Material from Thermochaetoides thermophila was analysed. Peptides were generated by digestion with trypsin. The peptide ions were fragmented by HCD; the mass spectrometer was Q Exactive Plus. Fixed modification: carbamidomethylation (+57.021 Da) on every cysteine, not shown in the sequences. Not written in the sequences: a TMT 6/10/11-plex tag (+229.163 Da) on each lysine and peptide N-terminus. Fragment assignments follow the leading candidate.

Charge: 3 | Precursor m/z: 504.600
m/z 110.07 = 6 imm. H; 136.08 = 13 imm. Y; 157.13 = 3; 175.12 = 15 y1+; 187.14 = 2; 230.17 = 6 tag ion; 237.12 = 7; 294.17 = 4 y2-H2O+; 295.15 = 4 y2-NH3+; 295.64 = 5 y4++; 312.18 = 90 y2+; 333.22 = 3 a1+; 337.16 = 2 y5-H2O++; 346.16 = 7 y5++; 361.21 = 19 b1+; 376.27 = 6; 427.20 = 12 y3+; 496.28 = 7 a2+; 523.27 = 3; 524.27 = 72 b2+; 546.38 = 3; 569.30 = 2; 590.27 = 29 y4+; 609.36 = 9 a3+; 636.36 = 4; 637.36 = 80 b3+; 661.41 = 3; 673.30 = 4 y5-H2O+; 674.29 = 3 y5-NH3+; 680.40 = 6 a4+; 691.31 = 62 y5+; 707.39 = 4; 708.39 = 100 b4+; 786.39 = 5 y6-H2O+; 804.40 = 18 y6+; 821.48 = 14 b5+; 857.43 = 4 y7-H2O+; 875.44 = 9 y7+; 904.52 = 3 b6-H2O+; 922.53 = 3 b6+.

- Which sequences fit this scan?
  MYLALTYDHR [almost certain]

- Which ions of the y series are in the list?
  y1, y2, y3, y4, y5, y6 and y7.

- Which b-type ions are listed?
  b1, b2, b3, b4, b5 and b6.

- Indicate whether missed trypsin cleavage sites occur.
  The peptide contains none.